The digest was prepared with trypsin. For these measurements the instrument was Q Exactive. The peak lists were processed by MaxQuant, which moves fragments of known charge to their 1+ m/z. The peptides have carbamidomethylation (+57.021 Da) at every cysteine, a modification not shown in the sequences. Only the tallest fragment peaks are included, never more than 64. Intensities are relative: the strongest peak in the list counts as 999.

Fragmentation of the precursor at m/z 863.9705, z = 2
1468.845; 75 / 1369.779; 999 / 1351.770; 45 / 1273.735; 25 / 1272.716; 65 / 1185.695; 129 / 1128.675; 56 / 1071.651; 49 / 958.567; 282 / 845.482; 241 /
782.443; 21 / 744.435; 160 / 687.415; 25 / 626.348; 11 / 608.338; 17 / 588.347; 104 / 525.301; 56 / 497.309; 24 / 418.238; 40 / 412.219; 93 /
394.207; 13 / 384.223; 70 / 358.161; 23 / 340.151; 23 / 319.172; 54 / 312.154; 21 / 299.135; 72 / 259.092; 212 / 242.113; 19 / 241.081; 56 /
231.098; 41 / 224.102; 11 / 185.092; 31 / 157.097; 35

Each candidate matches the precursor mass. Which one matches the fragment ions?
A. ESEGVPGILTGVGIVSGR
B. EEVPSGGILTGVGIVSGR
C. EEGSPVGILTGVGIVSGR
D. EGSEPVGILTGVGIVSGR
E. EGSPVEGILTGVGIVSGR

B, sequence EEVPSGGILTGVGIVSGR.

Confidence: 99%
Assigned peaks: 319.172 [y3 +SGR] | 418.238 [y4 +V] | 588.347 [y6 +GI] | 687.415 [y7 +V] | 744.435 [y8 +G] | 845.482 [y9 +T] | 958.567 [y10 +L] | 1071.651 [y11 +I] | 1128.675 [y12 +G] | 1185.695 [y13 +G] | 1272.716 [y14 +S] | 1369.779 [y15 +P] | 1468.845 [y16 +V] | 259.092 [b2 +EE] | 358.161 [b3 +V] | 1351.770 [y15-H2O] | 241.081 [b2-H2O] | 340.151 [b3-H2O] | 231.098 [a2] | 157.097 [internal-GV] | 185.092 [internal-PS] | 224.102 [internal-PSG-H2O] | 242.113 [internal-PSG] | 299.135 [internal-PSGG] | 412.219 [internal-PSGGI] | 525.301 [internal-PSGGIL]